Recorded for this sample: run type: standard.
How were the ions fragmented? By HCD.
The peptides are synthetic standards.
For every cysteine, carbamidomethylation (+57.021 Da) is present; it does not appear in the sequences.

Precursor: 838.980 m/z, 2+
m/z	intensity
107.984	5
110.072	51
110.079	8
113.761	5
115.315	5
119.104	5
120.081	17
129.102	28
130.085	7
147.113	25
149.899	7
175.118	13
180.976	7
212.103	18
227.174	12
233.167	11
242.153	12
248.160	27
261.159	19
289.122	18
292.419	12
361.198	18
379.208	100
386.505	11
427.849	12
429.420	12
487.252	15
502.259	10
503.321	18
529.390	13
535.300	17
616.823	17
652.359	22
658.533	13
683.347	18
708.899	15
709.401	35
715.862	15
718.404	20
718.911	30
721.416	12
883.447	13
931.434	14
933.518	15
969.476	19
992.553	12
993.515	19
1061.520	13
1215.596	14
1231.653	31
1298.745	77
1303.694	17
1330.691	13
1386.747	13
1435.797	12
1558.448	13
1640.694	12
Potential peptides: {"LQHPNVVCLLGVVTK": "90%"}
Modifications: only the fixed ones
Chemical formula: C75H129N21O20S
Monoisotopic mass: 1675.9443 Da
Share of listed intensity explained: 51%
Precursor neutral mass: 1675.945 Da
Stretches of unproven order: L1-Q2, P4-L10
Assignments:
- imm. H, 110.07
- y1-H2O, 129.10
- y1-NH3, 130.09
- y1, 147.11
- internal-PN, 212.10
- internal-LL, 227.17
- b2, 242.15
- y2, 248.16
- b3-H2O, 361.20
- b3, 379.21
- y5, 503.32
- y13-H2O++, 709.40
- y13++, 718.40
- y13++ 13C, 718.91
- b8-NH3, 931.43
- b11, 1231.65
- y12, 1298.75
- y13, 1435.80